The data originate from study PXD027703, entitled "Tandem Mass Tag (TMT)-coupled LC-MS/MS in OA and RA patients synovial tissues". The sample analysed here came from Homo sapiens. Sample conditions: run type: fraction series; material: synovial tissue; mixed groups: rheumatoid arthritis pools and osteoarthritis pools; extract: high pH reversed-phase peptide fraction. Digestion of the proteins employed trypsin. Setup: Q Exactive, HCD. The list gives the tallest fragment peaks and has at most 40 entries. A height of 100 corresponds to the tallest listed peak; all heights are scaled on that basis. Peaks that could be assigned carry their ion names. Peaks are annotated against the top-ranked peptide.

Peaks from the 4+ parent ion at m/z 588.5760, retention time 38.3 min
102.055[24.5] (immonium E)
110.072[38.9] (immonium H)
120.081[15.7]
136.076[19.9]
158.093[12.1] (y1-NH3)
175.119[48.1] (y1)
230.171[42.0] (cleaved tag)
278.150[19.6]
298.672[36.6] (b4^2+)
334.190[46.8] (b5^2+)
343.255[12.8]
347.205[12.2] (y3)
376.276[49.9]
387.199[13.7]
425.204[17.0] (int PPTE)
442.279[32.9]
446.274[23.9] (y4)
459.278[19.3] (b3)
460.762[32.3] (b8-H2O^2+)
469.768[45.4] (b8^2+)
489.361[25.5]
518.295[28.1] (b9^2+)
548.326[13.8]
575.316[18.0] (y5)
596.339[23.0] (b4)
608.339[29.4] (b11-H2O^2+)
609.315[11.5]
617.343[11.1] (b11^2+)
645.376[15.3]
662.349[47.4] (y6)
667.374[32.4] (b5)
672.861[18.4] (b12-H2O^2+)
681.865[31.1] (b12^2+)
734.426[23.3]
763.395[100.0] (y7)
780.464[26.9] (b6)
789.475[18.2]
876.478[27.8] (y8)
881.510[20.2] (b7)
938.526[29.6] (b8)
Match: (+229.16)-ASAHAITGPPTELITSEVTAR, confident
Modified residues: a TMT 6/10/11-plex tag on the N-terminus; Monoisotopic mass: 2350.2695 Da; Mass error: +2.3 ppm; Matched intensity: 76%; Backbone bonds with an ion: 16 of 20; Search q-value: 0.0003; Protein: Collagen alpha-1(XIV) chain (COL14A1, Q05707); Position in protein: 347-367; Taxon: Homo sapiens